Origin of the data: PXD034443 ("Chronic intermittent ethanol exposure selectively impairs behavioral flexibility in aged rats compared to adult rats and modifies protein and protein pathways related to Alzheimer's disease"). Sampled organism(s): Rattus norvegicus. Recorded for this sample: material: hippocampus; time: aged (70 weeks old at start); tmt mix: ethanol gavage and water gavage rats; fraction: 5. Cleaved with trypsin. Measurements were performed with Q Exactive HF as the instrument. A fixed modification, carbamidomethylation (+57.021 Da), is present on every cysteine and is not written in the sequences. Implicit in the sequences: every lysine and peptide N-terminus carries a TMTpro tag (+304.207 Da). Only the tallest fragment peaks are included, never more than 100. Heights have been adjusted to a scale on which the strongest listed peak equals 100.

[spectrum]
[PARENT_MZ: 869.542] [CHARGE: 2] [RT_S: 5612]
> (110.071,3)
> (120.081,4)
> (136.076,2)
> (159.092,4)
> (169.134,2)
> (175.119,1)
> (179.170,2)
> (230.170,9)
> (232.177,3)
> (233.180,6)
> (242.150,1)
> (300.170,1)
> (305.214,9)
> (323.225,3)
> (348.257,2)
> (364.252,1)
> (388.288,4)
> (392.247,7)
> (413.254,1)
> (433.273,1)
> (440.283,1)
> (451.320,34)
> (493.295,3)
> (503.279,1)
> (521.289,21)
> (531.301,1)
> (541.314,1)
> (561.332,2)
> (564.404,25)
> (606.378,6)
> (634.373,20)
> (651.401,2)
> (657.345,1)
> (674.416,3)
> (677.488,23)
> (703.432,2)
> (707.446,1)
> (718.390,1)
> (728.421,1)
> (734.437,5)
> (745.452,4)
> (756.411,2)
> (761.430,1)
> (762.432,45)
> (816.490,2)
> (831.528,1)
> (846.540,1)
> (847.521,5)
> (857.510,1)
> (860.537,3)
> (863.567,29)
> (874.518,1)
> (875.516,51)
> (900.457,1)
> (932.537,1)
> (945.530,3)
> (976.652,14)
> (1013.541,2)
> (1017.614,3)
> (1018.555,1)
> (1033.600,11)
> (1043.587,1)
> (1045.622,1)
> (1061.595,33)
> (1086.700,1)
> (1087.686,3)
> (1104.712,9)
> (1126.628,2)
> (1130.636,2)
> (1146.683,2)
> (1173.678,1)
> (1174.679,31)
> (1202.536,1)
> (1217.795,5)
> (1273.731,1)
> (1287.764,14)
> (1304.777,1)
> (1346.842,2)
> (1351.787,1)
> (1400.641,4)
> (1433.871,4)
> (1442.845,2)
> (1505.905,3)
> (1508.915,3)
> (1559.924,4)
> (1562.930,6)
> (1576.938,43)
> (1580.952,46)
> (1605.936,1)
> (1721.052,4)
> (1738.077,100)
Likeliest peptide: SEIQLWLLK
Reliability: very high, 99%
Formula: C70[13C]14H138N14[15N]4O20
Intensity explained: 71%
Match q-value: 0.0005
Observed mass: 1737.069 Da
Order not shown by the fragments: none
Peaks accounted for: 1738.077 is precursor; 875.516 is b5; 762.432 is b4; 451.320 is y1; 1061.595 is b6; 1174.679 is b7; 863.567 is y4; 564.404 is y2; 677.488 is y3; 521.289 is b2; 634.373 is b3; 976.652 is y5; 1287.764 is b8; 1033.600 is a6; 305.214 is cleaved tag; 1104.712 is y6; 392.247 is b1; 606.378 is a3; 734.437 is a4; 847.521 is a5; 1217.795 is y7; 159.092 is immonium W; 493.295 is a2; 1087.686 is y6-NH3; 860.537 is precursor-H2O 2+; 1346.842 is y8; 1146.683 is a7; 413.254 is LWL internal; 300.170 is LW internal; 503.279 is b2-H2O; 846.540 is y4-NH3; 857.510 is b5-H2O; 364.252 is a1; 541.314 is IQLW internal; 242.150 is IQ internal; 1043.587 is b6-H2O